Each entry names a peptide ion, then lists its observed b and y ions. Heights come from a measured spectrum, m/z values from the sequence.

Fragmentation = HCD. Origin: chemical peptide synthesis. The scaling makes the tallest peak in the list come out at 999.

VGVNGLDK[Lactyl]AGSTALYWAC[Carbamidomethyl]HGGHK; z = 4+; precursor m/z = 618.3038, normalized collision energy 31
1186.066 , 31 y22^2+
1051.000 , 32 y19^2+
926.494 , 8 b9
775.367 , 22 b22^3+
772.857 , 94 y14^2+
744.346 , 39 y13^2+
700.830 , 273 y12^2+
678.362 , 18 b14^2+
655.341 , 45 b7
539.253 , 27 y15^3+
535.274 , 392 y5
398.215 , 369 y4
383.674 , 7 y7^2+
370.208 , 22 b4
341.193 , 83 y3
318.145 , 222 y8^3+
284.172 , 159 y2
256.166 , 261 b3
157.097 , 999 b2
147.113 , 377 y1

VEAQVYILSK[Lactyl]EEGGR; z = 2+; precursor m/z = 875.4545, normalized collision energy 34
1521.791 , 87 y13
1450.754 , 59 y12
1322.695 , 358 y11
1223.627 , 999 y10
1060.563 , 446 y9
947.479 , 605 y8
834.395 , 471 y7
803.430 , 15 b7
747.363 , 132 y6
731.377 , 17 b12^2+
690.346 , 39 b6
547.247 , 77 y5
527.282 , 67 b5
428.214 , 240 b4
418.204 , 96 y4
300.155 , 145 b3
289.162 , 131 y3
232.140 , 21 y2
229.118 , 371 b2
175.119 , 201 y1

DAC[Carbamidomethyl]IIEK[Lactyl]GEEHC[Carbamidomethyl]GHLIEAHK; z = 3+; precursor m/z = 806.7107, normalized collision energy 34
904.500 , 333 y8
710.420 , 214 y6
597.336 , 675 y5
544.750 , 185 b9^2+
484.251 , 458 y4
355.209 , 362 y3
284.172 , 731 y2
187.071 , 545 b2
147.113 , 999 y1

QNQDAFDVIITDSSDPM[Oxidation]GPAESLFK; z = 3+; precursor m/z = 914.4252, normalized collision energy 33
1144.563 , 82 b10
1031.479 , 402 b9
918.395 , 623 b8
912.440 , 41 y17^2+
848.451 , 999 y8
819.327 , 585 b7
791.430 , 441 y7
704.300 , 110 b6
694.377 , 33 y6
691.319 , 15 y13^2+
623.340 , 127 y5
557.231 , 188 b5
498.247 , 33 y9^2+
494.297 , 370 y4
486.194 , 77 b4
407.265 , 86 y3
396.219 , 50 y7^2+
371.167 , 112 b3
294.181 , 292 y2
243.109 , 125 b2
147.113 , 171 y1

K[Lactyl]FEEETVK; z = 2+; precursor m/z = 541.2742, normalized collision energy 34
881.425 , 853 y7
836.367 , 16 b6
734.357 , 999 y6
606.277 , 37 b4
605.314 , 274 y5
477.234 , 135 b3
476.271 , 156 y4
348.192 , 171 b2
347.229 , 206 y3
246.181 , 161 y2
147.113 , 279 y1

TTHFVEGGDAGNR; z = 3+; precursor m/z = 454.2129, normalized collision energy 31
944.411 , 101 b9
775.333 , 105 y8
772.362 , 27 b7
715.341 , 92 b6
646.290 , 448 y7
586.298 , 351 b5
532.247 , 197 y5
487.230 , 234 b4
437.704 , 336 y9^2+
417.220 , 575 y4
386.685 , 65 b7^2+
358.174 , 90 b6^2+
346.183 , 726 y3
340.162 , 375 b3
295.138 , 62 y6^2+
289.162 , 102 y2
209.114 , 175 y4^2+
203.103 , 37 b2
175.119 , 999 y1
173.595 , 12 y3^2+

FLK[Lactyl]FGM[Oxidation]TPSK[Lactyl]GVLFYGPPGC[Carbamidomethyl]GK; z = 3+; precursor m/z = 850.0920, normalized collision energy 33
1453.740 , 93 b12
1354.671 , 104 b11
1097.534 , 105 b9
913.449 , 107 b7
812.401 , 95 b6
672.313 , 999 y7
461.276 , 280 b3
421.186 , 95 y4
336.660 , 72 y7^2+
261.160 , 121 b2
204.134 , 74 y2
147.113 , 125 y1

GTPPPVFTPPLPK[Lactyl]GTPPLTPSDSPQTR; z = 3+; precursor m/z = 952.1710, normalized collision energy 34
1295.659 , 369 y12
1198.606 , 396 y11
988.469 , 320 y9
932.494 , 109 y17^2+
894.472 , 164 b9
887.422 , 511 y8
797.419 , 165 b8
703.337 , 103 y6
648.333 , 775 y12^2+
588.310 , 746 y5
175.119 , 999 y1

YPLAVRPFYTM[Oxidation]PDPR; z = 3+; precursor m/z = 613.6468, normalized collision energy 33
1355.682 , 7 b11
1208.646 , 10 b10
1139.519 , 6 y9
1107.599 , 12 b9
944.535 , 26 b8
838.435 , 17 y14^2+
789.909 , 44 y13^2+
733.366 , 44 y12^2+
732.334 , 5 y6
700.414 , 9 b6
697.848 , 5 y11^2+
678.344 , 4 b11^2+
631.287 , 7 y5
604.827 , 12 b10^2+
570.263 , 3 y9^2+
554.303 , 3 b9^2+
484.251 , 12 y4
472.771 , 7 b8^2+
445.245 , 15 b4
374.207 , 11 b3
272.172 , 999 y2
261.123 , 52 b2
242.629 , 6 y4^2+
175.119 , 83 y1

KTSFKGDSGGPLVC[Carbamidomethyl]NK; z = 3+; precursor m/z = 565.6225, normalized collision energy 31
1175.605 , 27 b12
1103.515 , 245 y11
1046.494 , 26 y10
965.469 , 141 b10
787.413 , 57 y7
783.883 , 999 y15^2+
774.877 , 166 b15^2+
733.359 , 176 y14^2+
730.392 , 319 y6
689.843 , 163 y13^2+
637.841 , 53 b13^2+
633.339 , 183 y5
616.309 , 199 y12^2+
592.345 , 34 b5
588.306 , 99 b12^2+
552.261 , 140 y11^2+
531.764 , 97 b11^2+
523.750 , 54 y10^2+
520.255 , 347 y4
483.238 , 49 b10^2+
466.237 , 86 y9^2+
426.217 , 74 b8^2+
421.186 , 579 y3
382.701 , 37 b7^2+
365.699 , 561 y6^2+
325.187 , 36 b6^2+
317.173 , 56 y5^2+
261.156 , 208 y2
147.113 , 370 y1
131.081 , 47 y2^2+

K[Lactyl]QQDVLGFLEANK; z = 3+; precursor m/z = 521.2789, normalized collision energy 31
988.510 , 29 b8
891.493 , 195 y8
841.441 , 88 b7
784.420 , 91 b6
778.409 , 983 y7
721.388 , 169 y6
671.336 , 755 b5
651.340 , 4 b11^2+
574.320 , 649 y5
572.267 , 999 b4
494.759 , 11 b8^2+
461.235 , 602 y4
457.241 , 151 b3
446.250 , 63 y8^2+
421.224 , 81 b7^2+
392.714 , 39 b6^2+
389.708 , 6 y7^2+
361.198 , 48 y6^2+
336.172 , 52 b5^2+
332.193 , 300 y3
329.182 , 351 b2
287.663 , 17 y5^2+
286.637 , 30 b4^2+
261.156 , 437 y2
229.124 , 87 b3^2+
165.095 , 9 b2^2+
147.113 , 197 y1

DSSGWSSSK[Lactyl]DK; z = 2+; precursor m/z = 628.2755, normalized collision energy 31
1053.485 , 69 y9
966.453 , 108 y8
909.431 , 205 y7
723.352 , 331 y6
636.320 , 148 y5
549.288 , 209 y4
533.199 , 38 b5
462.256 , 162 y3
455.219 , 138 y7^2+
362.180 , 30 y6^2+
347.120 , 84 b4
290.098 , 57 b3
262.140 , 201 y2
203.066 , 188 b2
147.113 , 999 y1